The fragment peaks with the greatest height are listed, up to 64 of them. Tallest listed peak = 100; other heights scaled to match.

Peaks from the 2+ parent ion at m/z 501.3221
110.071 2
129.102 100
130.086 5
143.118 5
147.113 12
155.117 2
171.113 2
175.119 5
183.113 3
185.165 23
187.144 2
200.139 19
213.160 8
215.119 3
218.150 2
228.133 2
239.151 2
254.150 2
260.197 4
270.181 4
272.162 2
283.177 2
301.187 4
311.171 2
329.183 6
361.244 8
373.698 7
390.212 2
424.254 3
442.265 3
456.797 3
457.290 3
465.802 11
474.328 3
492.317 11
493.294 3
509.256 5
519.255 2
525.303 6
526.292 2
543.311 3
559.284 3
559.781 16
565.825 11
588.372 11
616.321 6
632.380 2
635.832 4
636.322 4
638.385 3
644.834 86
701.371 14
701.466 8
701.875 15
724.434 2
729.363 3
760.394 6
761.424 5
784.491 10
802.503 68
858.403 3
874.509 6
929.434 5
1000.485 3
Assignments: {"129.10": "y1-H2O+", "802.50": "y7+", "200.14": "b2+", "147.11": "y1+", "492.32": "precursor-H2O++", "465.80": "y8++", "588.37": "y5+", "784.49": "y7-H2O+", "361.24": "y3+", "329.18": "int TLN", "130.09": "y1-NH3+", "260.20": "y2+", "301.19": "b3+", "474.33": "y4+", "442.27": "int TLNL", "183.11": "b2-NH3+", "456.80": "y8-H2O++", "457.29": "y8-NH3++", "724.43": "b7-H2O+", "283.18": "b3-H2O+", "311.17": "int TLN-H2O"}
Proposed sequence: AKTLNLTLK
Estimated confidence: 0.99
PTMs: none
Formula: C45H84N12O13
Monoisotopic mass: 1000.6281 Da
Explained intensity: 49%
Protein's organism: Akkermansia muciniphila

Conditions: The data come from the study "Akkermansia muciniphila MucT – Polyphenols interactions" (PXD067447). The sample was sourced from Akkermansia muciniphila ATCC BAA-835. The sample: strain: MucT (ATCC BAA-835); material: cells; medium: basal medium; treatment: vehicle control; time: 21 h. The protease used was trypsin. Instrument and fragmentation method: Orbitrap Exploris 480, HCD.